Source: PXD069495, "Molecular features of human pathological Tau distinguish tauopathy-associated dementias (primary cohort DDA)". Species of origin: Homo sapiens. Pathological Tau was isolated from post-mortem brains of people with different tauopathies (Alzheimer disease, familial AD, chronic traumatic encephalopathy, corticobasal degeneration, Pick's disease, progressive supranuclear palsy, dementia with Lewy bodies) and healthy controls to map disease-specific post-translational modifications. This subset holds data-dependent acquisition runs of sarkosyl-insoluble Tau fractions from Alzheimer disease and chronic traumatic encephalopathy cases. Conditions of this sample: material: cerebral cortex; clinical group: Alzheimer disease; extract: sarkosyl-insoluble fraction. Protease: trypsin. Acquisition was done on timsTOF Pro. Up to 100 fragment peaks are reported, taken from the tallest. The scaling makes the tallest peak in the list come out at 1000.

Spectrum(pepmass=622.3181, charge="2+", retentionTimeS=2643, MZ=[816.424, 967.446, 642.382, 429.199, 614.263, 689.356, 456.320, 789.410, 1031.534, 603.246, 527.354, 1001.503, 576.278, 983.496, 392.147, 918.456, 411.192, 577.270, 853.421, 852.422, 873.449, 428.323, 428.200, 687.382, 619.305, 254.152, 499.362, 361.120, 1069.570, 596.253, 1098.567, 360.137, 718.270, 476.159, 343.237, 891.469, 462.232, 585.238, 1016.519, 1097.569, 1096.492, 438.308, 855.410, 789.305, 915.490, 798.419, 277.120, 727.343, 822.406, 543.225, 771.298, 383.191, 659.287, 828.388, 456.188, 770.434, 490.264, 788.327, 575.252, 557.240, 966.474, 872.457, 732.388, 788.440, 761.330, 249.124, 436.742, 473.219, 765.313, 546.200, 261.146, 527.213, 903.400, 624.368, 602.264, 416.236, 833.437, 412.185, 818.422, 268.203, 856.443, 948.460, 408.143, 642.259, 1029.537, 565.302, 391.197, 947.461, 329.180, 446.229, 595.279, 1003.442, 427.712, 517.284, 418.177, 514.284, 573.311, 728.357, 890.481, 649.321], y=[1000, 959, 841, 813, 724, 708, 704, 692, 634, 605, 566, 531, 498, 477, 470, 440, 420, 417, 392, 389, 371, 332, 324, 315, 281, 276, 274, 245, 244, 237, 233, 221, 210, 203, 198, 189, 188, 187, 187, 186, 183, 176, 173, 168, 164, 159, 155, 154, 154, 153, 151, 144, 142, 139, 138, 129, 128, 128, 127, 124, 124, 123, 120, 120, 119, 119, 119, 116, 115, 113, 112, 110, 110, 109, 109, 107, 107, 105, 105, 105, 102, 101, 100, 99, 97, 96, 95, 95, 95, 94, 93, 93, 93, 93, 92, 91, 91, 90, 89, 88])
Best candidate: not identified
Precursor neutral mass: 1242.622 Da